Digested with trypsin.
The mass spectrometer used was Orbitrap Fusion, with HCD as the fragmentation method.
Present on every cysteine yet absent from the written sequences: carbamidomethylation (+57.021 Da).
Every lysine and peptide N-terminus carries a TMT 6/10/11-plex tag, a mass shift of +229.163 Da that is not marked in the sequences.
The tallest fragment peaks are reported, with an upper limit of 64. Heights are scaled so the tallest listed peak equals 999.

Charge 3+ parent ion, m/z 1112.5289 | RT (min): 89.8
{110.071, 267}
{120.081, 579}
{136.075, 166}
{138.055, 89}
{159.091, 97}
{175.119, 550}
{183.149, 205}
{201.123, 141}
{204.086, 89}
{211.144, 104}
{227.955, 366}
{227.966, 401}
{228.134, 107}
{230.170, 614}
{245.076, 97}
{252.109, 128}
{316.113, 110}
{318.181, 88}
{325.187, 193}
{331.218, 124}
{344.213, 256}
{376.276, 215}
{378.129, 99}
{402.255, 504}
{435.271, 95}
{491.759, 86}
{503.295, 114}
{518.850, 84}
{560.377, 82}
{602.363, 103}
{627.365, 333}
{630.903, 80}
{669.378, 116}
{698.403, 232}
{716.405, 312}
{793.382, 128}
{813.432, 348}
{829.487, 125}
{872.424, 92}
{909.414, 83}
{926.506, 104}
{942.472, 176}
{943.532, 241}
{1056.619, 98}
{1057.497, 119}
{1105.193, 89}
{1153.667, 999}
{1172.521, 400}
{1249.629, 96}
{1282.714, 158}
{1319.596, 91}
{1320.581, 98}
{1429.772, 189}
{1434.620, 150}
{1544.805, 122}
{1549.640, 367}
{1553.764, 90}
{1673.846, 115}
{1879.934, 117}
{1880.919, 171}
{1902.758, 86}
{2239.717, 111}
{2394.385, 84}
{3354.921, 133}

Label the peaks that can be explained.
175.119 y1 +R, 503.295 y4 +NTL, 602.363 y5 +V, 716.405 y6 +N, 829.487 y7 +I, 943.532 y8 +N, 1056.619 y9 +I, 1153.667 y10 +P, 1282.714 y11 +E, 1429.772 y12 +F, 1544.805 y13 +D, 1673.846 y14 +E, 331.218 b1 +T, 402.255 b2 +A, 627.365 b4 +PQ, 698.403 b5 +A, 813.432 b6 +D, 942.472 b7 +E, 1057.497 b8 +D, 1172.521 b9 +D, 1319.596 b10 +F, 1434.620 b11 +D, 1549.640 b12 +D, 926.506 y8-NH3, 183.149 internal PI-CO, 211.144 internal PI, 228.134 internal IN, 245.076 internal DE, 316.113 internal ADE, 325.187 internal PIN, 378.129 internal DDF, 120.081 F immonium, 230.170 whole tag

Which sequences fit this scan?
TAPQADEDDFDDIEDFEPININVNTLR
Est. probability: 0.99

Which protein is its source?
Protein ecdysoneless (ecd, Q9W032), residues 615 to 641.

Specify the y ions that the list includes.
y1, y4, y5, y6, y7, y8, y9, y10, y11, y12, y13 and y14.